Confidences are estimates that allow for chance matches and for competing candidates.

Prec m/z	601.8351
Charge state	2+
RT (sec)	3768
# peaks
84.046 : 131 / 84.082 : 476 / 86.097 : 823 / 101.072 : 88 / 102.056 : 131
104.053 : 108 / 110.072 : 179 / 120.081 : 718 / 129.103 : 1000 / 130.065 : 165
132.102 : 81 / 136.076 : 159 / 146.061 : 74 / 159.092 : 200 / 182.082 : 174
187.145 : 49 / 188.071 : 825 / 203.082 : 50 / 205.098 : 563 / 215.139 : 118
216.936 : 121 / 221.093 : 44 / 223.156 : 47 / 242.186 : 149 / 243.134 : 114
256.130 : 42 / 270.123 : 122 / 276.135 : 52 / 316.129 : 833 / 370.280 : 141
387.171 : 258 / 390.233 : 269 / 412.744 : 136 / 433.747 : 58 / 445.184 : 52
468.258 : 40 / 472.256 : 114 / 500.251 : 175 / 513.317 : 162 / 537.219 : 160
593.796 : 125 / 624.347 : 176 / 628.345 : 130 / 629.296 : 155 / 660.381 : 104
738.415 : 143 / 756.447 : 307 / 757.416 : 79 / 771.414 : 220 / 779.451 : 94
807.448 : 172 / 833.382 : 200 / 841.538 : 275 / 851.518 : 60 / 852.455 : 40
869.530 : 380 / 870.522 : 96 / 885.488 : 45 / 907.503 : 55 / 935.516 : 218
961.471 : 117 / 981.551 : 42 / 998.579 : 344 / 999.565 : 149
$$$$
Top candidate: KLKPGTMIEW
Certainty: 0.99
PTMs: none
Elemental formula: C56H91N13O14S
Calculated mass: 1201.6529 Da
Precursor mass error: +2.3 ppm
Cleavages seen: 5 of 9
Source protein: Protein NipSnap homolog 1 (NIPSNAP1, Q9BPW8)
Protein positions: 191-200
Precursor neutral mass: 1201.656 Da
Order not shown by the fragments: K1-L2, P4-M7
Marked peaks: 84.046 = imm E-H2O, 84.082 = imm K-NH3, 86.097 = imm L/I, 102.056 = imm E, 104.053 = imm M, 159.092 = imm W, 205.098 = y1, 242.186 = b2, 256.130 = int PGT, 316.129 = y2-H2O, 370.280 = b3, 387.171 = int PGTM, 500.251 = int PGTMI, 629.296 = int PGTMIE, 756.447 = b7, 833.382 = y7, 841.538 = a8, 851.518 = b8-H2O, 869.530 = b8, 961.471 = y8, 981.551 = b9-NH3, 998.579 = b9

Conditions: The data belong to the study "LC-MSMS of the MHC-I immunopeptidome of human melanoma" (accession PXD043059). The sample was sourced from Homo sapiens. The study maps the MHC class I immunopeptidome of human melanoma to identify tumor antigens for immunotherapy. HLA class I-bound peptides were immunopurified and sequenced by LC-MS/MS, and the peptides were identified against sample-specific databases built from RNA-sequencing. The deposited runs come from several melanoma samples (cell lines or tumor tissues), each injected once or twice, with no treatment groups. Conditions of this sample: extract: MHC class I immunoprecipitated peptides. No protease digestion was performed before the peptides were measured. For these measurements the instrument was orbitrap.